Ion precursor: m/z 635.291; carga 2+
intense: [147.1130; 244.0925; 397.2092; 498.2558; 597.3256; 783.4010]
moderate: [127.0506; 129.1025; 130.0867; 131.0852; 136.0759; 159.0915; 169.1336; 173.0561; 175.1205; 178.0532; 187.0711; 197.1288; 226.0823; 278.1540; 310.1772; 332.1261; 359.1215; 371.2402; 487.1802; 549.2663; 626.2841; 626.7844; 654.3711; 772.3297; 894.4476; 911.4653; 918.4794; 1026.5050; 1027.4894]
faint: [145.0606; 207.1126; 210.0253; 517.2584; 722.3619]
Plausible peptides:
- GDADQWVTSYK (confident)
PTMs: none; Formula: C56H80N14O20; Matched intensity: 67%; Bond coverage: 9 of 10; Protein: Discoidin-1 subunit A (dscA-1, P02886); Location: 80-90; Neutral mass: 1268.567 Da; Order taken from the database: G1-D2
What each peak is: y1-H2O 129.1025, y1-NH3 130.0867, imm. Y 136.0759, a2 145.0606, y1 147.1130, imm. W 159.0915, b2 173.0561, int(DA) 187.0711, b3-H2O 226.0823, b3 244.0925, y2 310.1772, b4 359.1215, y3 397.2092, b5 487.1802, y4 498.2558, y9++ 549.2663, y5 597.3256, p-H2O++ 626.2841, p-NH3++ 626.7844, b7 772.3297, y6 783.4010, y7-NH3 894.4476, y7 911.4653

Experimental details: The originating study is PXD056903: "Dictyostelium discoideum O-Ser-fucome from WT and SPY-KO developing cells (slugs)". Origin (species): Dictyostelium discoideum. Sample conditions: strain: AX3; genotype: wild type; treatment: immunoprecipitation with anti-O-Ser-fucose antibody; extract: anti-FOS immunoprecipitate. Cleavage enzyme: trypsin. Spectra were acquired by HCD fragmentation; the instrument was Q Exactive Plus.